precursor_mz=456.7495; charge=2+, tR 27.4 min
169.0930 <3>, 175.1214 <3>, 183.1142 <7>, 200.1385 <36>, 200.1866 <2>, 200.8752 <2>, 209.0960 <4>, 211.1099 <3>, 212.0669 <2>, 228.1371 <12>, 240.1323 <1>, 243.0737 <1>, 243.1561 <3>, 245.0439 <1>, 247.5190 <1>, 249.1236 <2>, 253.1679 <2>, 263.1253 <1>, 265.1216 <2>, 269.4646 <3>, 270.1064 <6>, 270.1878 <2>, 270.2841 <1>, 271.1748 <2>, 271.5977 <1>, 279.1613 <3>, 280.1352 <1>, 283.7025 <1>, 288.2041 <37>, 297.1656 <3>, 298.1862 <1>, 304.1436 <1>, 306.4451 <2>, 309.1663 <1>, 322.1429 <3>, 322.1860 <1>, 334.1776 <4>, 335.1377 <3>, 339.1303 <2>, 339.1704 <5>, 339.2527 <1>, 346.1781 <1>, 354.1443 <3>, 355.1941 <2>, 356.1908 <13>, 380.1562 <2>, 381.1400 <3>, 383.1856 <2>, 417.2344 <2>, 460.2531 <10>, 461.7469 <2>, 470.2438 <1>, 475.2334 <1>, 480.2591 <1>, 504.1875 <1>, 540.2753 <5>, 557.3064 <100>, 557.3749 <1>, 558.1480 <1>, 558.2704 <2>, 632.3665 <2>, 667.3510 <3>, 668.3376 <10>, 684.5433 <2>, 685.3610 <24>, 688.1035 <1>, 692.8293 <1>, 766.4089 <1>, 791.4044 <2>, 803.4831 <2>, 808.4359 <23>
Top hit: GVAQPGLDR
Est. probability: 80%
Other possibilities: GVAQPGDLR (5%)
Neutral mass: 911.484 Da
Peak assignments, assuming the first: y1+ (175.1214), a3+ (200.1385), b3+ (228.1371), y5++ (279.1613), y6-H2O++ (334.1776), b4-NH3+ (339.1704), b4+ (356.1908), y4+ (460.2531), y5-NH3+ (540.2753), y5+ (557.3064), y6-H2O+ (667.3510), y6-NH3+ (668.3376), y6+ (685.3610)

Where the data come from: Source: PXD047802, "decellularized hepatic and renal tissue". Taxon: Mus musculus. The proteins were cleaved with trypsin. Which instrument? impact II.